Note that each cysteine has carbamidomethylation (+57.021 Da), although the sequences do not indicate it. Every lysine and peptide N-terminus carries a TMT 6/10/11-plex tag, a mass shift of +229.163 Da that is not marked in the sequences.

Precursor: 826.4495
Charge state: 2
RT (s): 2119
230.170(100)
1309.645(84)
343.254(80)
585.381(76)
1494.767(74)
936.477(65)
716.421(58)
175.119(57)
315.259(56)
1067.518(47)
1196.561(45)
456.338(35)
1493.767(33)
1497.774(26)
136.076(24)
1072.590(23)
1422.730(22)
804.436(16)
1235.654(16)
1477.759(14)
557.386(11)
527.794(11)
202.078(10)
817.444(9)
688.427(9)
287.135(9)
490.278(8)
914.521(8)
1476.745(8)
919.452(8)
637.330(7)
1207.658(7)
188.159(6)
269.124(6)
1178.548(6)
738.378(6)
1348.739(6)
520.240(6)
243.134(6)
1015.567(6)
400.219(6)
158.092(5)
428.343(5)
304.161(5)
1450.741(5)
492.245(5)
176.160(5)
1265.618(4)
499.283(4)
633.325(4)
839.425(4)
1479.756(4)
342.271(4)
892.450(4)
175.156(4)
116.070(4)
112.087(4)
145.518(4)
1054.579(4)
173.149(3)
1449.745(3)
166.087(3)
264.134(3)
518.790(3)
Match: IIEMPTTGYIER
Confidence in the match: confident
Mass error: -0.6 ppm | Share of listed intensity explained: 75% | Bonds covered: 11 of 11 | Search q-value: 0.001 | Order not shown by the fragments: none
Assignments:
- 175.119: y1
- 304.161: y2
- 637.330: y5
- 738.378: y6
- 839.425: y7
- 936.477: y8
- 1067.518: y9
- 1196.561: y10
- 1309.645: y11
- 343.254: b1
- 456.338: b2
- 585.381: b3
- 716.421: b4
- 914.521: b6
- 1015.567: b7
- 1072.590: b8
- 1235.654: b9
- 1348.739: b10
- 158.092: y1-NH3
- 287.135: y2-NH3
- 400.219: y3-NH3
- 919.452: y8-NH3
- 1178.548: y10-H2O
- 1054.579: b8-H2O
- 315.259: a1
- 428.343: a2
- 557.386: a3
- 688.427: a4
- 1207.658: a9
- 817.444: precursor-H2O²⁺
- 243.134: int. IE
- 520.240: int. PTTGY
- 633.325: int. PTTGYI
- 112.087: immonium R-NH3
- 136.076: immonium Y
- 230.170: intact tag

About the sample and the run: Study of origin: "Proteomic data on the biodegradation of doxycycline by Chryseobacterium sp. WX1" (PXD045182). Organism of origin: Chryseobacterium sp. P567. Recorded for this sample: strain: WX1; material: cells; time: 24 h; medium: doxycycline degradation medium. Proteolysis was carried out with trypsin. Measured on Orbitrap Exploris 480 (HCD).